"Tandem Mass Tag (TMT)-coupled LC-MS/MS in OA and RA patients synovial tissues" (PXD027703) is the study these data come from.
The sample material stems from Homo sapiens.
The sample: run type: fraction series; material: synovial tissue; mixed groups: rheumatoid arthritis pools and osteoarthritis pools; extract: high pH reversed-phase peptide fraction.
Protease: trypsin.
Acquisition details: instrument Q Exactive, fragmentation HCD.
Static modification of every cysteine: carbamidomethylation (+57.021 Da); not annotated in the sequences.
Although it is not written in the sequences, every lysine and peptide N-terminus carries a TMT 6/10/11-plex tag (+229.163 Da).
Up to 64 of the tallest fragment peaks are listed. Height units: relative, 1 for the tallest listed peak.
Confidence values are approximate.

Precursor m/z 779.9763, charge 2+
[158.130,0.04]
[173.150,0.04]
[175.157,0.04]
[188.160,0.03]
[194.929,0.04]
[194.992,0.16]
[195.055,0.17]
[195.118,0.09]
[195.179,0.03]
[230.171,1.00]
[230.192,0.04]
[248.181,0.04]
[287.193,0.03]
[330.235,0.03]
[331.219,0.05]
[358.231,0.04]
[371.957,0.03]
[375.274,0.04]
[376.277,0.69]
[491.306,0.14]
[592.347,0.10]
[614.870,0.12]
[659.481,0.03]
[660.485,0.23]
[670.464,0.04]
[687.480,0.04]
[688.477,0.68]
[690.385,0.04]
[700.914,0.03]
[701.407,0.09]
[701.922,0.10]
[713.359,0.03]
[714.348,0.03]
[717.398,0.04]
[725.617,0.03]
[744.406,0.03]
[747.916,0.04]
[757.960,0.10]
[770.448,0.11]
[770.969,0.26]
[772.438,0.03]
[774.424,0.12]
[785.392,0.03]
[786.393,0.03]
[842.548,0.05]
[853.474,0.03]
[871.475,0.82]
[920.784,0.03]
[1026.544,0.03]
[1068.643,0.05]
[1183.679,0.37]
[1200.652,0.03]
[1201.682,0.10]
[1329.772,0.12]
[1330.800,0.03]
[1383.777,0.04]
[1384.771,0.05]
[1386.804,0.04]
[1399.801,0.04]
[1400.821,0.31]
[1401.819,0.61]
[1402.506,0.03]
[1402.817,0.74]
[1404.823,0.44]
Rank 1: TKPGPEDK 99%
Modified residues: only the fixed ones
Chemical formula: C61[13C]12H122N13[15N]3O20
Precursor mass error: +2.9 ppm
Share of listed intensity explained: 53%
Cleavages seen: 6 of 7
Taxon: Homo sapiens
Neutral mass: 1557.938 Da
Fragment annotation: 230.17 [tag ion], 331.22 [b1], 376.28 [y1], 491.31 [y2], 592.35 [b7++], 614.87 [y7++], 660.49 [a2], 670.46 [b2-H2O], 688.48 [b2], 717.40 [y4], 770.97 [parent-H2O++], 774.42 [y5], 842.55 [b4], 853.47 [y6-H2O], 871.48 [y6], 1068.64 [b6], 1183.68 [b7]